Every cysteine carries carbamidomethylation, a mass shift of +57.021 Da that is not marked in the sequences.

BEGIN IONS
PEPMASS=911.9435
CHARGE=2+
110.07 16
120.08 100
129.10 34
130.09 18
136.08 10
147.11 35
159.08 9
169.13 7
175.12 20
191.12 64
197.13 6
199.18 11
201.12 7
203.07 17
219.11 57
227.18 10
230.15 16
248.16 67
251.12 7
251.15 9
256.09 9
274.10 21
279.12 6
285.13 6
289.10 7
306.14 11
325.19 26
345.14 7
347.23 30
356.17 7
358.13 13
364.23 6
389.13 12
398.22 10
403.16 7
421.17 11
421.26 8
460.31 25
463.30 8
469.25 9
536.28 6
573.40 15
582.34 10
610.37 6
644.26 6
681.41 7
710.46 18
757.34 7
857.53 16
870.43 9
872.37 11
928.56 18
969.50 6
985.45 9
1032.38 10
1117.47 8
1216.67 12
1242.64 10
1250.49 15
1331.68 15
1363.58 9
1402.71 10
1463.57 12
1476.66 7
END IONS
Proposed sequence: FASDADCQAFHLLVTK (0.99)
Elemental formula: C81H123N21O25S
Precursor error: +0.3 ppm
Measured neutral mass: 1821.872 Da
Order taken from the database: F1-A2, D6-Q8
Assigned peaks: y1 at 147.11 | y2 at 248.16 | y3 at 347.23 | y4 at 460.31 | y5 at 573.40 | y6 at 710.46 | y7 at 857.53 | y8 at 928.56 | y11 at 1331.68 | y12 at 1402.71 | b2 at 219.11 | b3 at 306.14 | b4 at 421.17 | b11 at 1250.49 | b12 at 1363.58 | b13 at 1476.66 | y1-H2O at 129.10 | y1-NH3 at 130.09 | y2-H2O at 230.15 | b4-H2O at 403.16 | a2 at 191.12 | AS internal at 159.08 | LL-CO internal at 199.18 | VT internal at 201.12 | SD internal at 203.07 | LL internal at 227.18 | HL internal at 251.15 | ASD-H2O internal at 256.09 | ASD internal at 274.10 | FH internal at 285.13 | CQ internal at 289.10 | ASDA internal at 345.14 | AFH internal at 356.17 | HLL internal at 364.23 | SDAD internal at 389.13 | FHL internal at 398.22 | HLLV internal at 463.30 | AFHL internal at 469.25 | imm H at 110.07 | imm F at 120.08

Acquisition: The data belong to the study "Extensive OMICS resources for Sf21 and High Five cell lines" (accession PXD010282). Organisms in this study: Spodoptera frugiperda and Trichoplusia ni. Conditions of this sample: strain: Sf21; material: cells; extract: tryptic peptides, high pH reversed-phase prefractionated; method: MaxQuant Andromeda peak list, HCD FTMS. The proteins were cleaved with trypsin. Multiply charged fragments may be listed at their singly charged m/z, since the data were charge-deconvoluted.